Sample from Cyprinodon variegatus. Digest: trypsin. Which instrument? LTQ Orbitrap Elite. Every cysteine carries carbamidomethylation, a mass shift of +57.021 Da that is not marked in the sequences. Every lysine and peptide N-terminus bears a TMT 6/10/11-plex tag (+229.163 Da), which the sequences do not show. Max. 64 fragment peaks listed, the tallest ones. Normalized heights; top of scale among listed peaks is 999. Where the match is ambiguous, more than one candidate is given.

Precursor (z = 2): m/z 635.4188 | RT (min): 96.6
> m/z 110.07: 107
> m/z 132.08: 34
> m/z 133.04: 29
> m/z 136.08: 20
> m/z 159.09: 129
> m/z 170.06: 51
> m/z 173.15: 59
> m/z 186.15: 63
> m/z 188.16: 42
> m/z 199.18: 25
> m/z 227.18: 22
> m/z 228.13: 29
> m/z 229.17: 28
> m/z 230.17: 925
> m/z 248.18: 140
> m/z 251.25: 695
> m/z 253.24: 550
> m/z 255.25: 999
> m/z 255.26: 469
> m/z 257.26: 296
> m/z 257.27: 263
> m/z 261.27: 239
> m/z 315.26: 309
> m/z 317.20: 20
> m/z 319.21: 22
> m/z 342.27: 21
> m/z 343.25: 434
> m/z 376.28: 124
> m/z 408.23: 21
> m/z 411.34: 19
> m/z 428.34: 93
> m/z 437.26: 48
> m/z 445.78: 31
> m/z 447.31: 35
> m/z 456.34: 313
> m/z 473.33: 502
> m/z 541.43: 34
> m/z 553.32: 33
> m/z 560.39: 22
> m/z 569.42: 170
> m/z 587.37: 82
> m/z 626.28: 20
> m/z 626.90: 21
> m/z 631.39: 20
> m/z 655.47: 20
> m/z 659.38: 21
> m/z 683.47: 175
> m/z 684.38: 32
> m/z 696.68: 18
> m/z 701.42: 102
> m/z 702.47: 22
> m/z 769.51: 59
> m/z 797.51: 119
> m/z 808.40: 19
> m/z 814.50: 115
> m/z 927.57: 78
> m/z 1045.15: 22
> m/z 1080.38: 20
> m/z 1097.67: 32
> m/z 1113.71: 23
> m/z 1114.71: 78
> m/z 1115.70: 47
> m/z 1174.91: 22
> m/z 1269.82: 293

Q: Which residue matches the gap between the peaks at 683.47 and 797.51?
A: Here the gap is 114.04, a match for asparagine (N) with its residue mass of 114.04.

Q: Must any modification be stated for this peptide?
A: No, none.

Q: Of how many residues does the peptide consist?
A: It has 7 residues.

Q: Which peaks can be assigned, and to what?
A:
ion	m/z
intact tag	230.17
y2	473.33
b1	343.25
b2	456.34
a1	315.26
precursor	1269.82
b4	683.47
b3	569.42
y1	376.28
b5	797.51
y5	814.50
y4	701.42
a2	428.34
y3	587.37
a5	769.51
a3	541.43
y4-17	684.38
precursor-17(2+)	626.90
a4	655.47

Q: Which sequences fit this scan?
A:
1) IILNNPK, 98%

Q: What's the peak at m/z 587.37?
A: The peak at m/z 587.37 is y3: the last 3 residues (NPK), charge 1+.

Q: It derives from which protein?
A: Enoyl-CoA hydratase domain-containing protein 3, mitochondrial (A0A3Q2DQE2), residues 47 to 53; number of other genes with the same peptide: 2.

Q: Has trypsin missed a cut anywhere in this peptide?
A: There are none.

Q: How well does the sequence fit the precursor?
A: Theoretical m/z = 635.4184, thus error = +0.7 ppm.